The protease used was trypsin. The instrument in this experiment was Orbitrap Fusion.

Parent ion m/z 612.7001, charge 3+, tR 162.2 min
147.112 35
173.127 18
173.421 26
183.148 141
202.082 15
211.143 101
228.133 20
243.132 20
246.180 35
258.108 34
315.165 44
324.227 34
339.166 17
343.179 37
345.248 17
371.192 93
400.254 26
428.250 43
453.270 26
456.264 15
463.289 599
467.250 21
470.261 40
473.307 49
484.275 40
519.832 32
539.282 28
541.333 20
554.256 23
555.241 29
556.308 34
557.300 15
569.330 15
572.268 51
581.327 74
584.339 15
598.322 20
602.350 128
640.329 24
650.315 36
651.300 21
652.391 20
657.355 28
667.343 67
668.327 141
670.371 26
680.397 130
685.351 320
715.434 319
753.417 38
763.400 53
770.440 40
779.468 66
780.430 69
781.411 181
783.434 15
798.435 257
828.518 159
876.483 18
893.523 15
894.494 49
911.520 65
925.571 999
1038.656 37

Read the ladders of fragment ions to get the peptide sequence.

The neutral mass is 1835.078 Da for the 3+ precursor at m/z 612.7001.

Take water plus a proton (19.018) as the start and read the y series from the C-terminus:
y1 147.112: +128.094 = K
y2 246.180: +99.068 = V
y3 345.248: +99.068 = V
y4 473.307: +128.059 = Q
y5 602.350: +129.043 = E
y6 715.434: +113.084 = L/I
y7 828.518: +113.084 = L/I
y8 925.571: +97.053 = P
y9 1038.656: +113.085 = L/I
Taking the last y ion from MH+ leaves 797.43 = residues left unassigned

Series: b; read from: N-terminus; start: a proton (1.007):
b 315.165: +314.158 = a gap consistent with K + W, or Q + W
b 428.250: +113.085 = L/I
b 556.308: +128.058 = Q
b 685.351: +129.043 = E
b 798.435: +113.084 = L/I
b 911.520: +113.085 = L/I

The steps fix <gap 314.158>LQELLPLLEQVVK, where a mass stands for residues that they leave open. Mass does not tell L from I, so L stands for either.

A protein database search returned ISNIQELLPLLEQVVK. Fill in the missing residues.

ISN accounts for the 314.158 gap (calc. 314.159).
The whole peptide comes to 1835.077 Da, against 1835.078 measured.

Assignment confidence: 0.99
Assignments: 147.112 = y(1), 173.127 = y(3)++, 183.148 = int LP-CO, 202.082 = int SN, 211.143 = int LP, 228.133 = int NI, 243.132 = int EL, 246.180 = y(2), 258.108 = int QE, 315.165 = b(3), 324.227 = int LLP, 345.248 = y(3), 371.192 = int IQE, 400.254 = a(4), 428.250 = b(4), 453.270 = int ELLP, 463.289 = y(8)++, 470.261 = int LEQV, 473.307 = y(4), 484.275 = int IQEL, 519.832 = y(9)++, 539.282 = b(5)-NH3, 556.308 = b(5), 581.327 = int PLLEQ, 584.339 = y(5)-H2O, 602.350 = y(5), 657.355 = a(6), 667.343 = b(6)-H2O, 668.327 = b(6)-NH3, 680.397 = int PLLEQV, 685.351 = b(6), 715.434 = y(6), 770.440 = a(7), 780.430 = b(7)-H2O, 781.411 = b(7)-NH3, 798.435 = b(7), 828.518 = y(7), 894.494 = b(8)-NH3, 911.520 = b(8), 925.571 = y(8), 1038.656 = y(9)